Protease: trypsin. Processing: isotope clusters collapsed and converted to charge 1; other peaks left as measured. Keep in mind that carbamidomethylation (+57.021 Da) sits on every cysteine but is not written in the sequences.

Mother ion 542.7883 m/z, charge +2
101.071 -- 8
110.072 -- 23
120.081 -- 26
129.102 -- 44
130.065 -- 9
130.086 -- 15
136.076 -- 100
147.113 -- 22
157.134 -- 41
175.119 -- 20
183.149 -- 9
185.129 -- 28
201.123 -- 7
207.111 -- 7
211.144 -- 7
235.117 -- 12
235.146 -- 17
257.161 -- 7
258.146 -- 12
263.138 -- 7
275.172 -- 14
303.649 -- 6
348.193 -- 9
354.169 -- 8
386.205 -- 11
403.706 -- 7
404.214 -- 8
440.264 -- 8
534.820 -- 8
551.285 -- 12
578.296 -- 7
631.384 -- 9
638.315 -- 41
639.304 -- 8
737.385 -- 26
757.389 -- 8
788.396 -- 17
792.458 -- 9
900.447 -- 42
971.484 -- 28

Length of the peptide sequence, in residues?
The peptide has 9 residues.

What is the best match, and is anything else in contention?
* IAYVSFEQK: 99%

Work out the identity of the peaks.
136.076 imm(Y) | 129.102 y1-H2O | 900.447 y7 | 638.315 y5 | 157.134 a2 | 185.129 b2 | 971.484 y8 | 737.385 y6 | 120.081 imm(F) | 147.113 y1 | 235.146 int(YV-CO) | 130.086 y1-NH3 | 275.172 y2 | 258.146 y2-NH3 | 551.285 y4 | 386.205 y3-H2O | 348.193 b3 | 101.071 imm(Q) | 404.214 y3 | 257.161 y2-H2O | 263.138 int(YV)

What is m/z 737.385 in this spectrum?
Ion y6 is the peak at m/z 737.385: the last 6 residues (VSFEQK), charge 1+.

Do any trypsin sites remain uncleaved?
Missed sites: 0.

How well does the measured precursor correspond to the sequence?
We calculate m/z 542.7873, so the error is +1.8 ppm.

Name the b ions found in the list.
b2 and b3.